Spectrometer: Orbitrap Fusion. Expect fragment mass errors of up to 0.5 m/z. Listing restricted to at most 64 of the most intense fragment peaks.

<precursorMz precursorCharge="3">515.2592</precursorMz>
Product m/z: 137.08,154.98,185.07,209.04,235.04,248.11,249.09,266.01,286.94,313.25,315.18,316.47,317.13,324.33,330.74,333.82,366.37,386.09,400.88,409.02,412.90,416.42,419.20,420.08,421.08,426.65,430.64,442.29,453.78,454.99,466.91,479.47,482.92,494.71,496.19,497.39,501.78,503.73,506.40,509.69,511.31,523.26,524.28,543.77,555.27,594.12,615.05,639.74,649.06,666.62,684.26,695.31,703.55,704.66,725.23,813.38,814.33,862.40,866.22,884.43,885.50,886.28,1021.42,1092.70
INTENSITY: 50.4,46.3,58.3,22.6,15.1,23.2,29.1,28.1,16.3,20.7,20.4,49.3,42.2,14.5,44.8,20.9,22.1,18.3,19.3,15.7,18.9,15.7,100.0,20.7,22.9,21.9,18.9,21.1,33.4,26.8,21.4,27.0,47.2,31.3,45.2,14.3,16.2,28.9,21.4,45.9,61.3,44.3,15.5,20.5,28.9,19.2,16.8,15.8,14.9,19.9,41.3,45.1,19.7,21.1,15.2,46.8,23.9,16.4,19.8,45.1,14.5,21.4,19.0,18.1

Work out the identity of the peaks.
ion	m/z
y1+ +R[Label:13C(6)15N(4)]	185.07
y3+ +PH	419.20
y4+ +K[Label:13C(6)15N(2)]	555.27
y5+ +E	684.26
y6+ +E	813.38
y7+ +A	884.43
y8+ +H	1021.42
y8++	511.31
y10++ +WA	639.74
b2+ +HQ	266.01
b4+ +WA	523.26
b6++ +HA	366.37
b7++ +E	430.64
b2-H2O+	248.11
b2-NH3+	249.09
b5++ or b8+++	330.74
y3+ isotope	420.08
b4+ isotope	524.28
y6+ isotope	814.33
y7+ isotope	885.50

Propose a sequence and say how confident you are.
HQWAHAEEK[Label:13C(6)15N(2)]PHR[Label:13C(6)15N(4)]
Estimated probability: 0.99
Alternatives: n/a

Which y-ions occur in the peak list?
y1, y3, y4, y5, y6, y7, y8 and y10.